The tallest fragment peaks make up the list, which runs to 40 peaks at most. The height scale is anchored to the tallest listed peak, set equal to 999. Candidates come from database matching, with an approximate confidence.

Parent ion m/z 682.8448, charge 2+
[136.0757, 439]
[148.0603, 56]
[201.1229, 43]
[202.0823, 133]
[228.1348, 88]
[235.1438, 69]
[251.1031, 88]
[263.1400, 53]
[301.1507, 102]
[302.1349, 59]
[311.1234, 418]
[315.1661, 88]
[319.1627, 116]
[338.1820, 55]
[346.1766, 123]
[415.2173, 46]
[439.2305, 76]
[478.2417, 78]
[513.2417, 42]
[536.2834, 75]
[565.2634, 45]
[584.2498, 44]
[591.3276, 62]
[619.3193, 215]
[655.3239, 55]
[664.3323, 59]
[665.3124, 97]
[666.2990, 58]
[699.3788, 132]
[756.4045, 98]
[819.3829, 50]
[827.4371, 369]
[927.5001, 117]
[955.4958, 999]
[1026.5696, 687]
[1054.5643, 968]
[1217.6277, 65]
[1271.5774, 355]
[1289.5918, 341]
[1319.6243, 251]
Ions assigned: {"y1": 148.0603, "y2": 311.1234, "b6": 699.3788, "b7": 756.4045, "b8": 827.4371, "b9": 955.4958, "b10": 1054.5643, "b11": 1217.6277, "a2": 202.0823, "a3": 301.1507, "a9": 927.5001, "a10": 1026.5696, "internal QV": 228.1348, "internal VY-28": 235.1438, "internal VY": 263.1400, "immonium Y": 136.0757}
Assignment: DNVRTIGAQVYE
Match probability: 99%
Modified residues: none | Formula: C58H93N17O21 | Calculated mass: 1363.6732 Da | Precursor error: +1.4 ppm | Matched intensity: 66% | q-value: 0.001 | From protein: Beta-1,4-galactosyltransferase 5 (B4GALT5, O43286) | Protein positions: 55-66 | Organism: Homo sapiens | Precursor neutral mass: 1363.675 Da | Order not fixed by the main ion series: D1-I6

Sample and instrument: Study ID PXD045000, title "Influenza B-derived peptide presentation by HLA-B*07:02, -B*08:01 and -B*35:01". The sample originates from Homo sapiens. The analysis was done without digesting the sample with a protease. Acquired on Q Exactive.